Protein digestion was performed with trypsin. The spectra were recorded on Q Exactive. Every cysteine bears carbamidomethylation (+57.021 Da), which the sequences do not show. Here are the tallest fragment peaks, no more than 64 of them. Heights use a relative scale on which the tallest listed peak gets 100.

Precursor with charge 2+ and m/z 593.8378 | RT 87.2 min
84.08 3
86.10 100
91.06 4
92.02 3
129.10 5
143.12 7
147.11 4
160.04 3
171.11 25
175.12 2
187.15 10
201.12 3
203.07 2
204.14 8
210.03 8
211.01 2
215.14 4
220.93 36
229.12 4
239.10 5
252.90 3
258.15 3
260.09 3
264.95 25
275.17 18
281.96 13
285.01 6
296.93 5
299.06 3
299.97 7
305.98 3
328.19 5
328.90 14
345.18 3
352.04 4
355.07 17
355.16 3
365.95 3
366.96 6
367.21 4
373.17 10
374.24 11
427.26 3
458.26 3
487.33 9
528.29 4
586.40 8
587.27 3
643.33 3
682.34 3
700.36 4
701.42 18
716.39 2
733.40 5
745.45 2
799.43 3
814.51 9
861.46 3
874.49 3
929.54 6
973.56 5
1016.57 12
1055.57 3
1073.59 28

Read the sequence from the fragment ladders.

Precursor neutral mass is 1185.661 Da (m/z 593.8378, charge state 2+).

With water plus a proton (19.018) as the starting point, the y ladder from the C-terminus reads:
y1 147.11: +128.09 = K
y2 204.14: +57.03 = G
y3 275.17: +71.03 = A
y4 374.24: +99.07 = V
y5 487.33: +113.09 = L/I
y6 586.40: +99.07 = V
y7 701.42: +115.02 = D
y8 814.51: +113.09 = L/I
y9 929.54: +115.03 = D
y10 1016.57: +87.03 = S
y11 1073.59: +57.02 = G
From the end of the y ladder to the whole peptide (MH+): 113.08 = L/I

b series, reading in from the N-terminus, initial value a proton (1.007):
b2 171.11: +170.10 = maybe A + V, or G + L/I; order not shown
b3 258.15: +87.04 = S
b4 373.17: +115.02 = D
b(n) 700.36: +327.19 = an unassigned stretch

The match is IGSDIDVLVAGK (calculated mass 1185.661 Da). Caveat: nothing in these steps tells L from I.

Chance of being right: 0.99
Ion assignments: imm K-NH3 = 84.08 | imm L/I = 86.10 | y1-H2O = 129.10 | a2 = 143.12 | y1 = 147.11 | b2 = 171.11 | internal DI-CO = 201.12 | internal SD = 203.07 | y2 = 204.14 | internal DI = 229.12 | b3 = 258.15 | internal GSD = 260.09 | y3 = 275.17 | internal IDV = 328.19 | a4 = 345.18 | b4-H2O = 355.16 | b4 = 373.17 | y4 = 374.24 | y5 = 487.33 | y11-H2O^2+ = 528.29 | y6 = 586.40 | b7-H2O = 682.34 | b7 = 700.36 | y7 = 701.42 | y8 = 814.51 | y9 = 929.54 | y10 = 1016.57 | y11-H2O = 1055.57 | y11 = 1073.59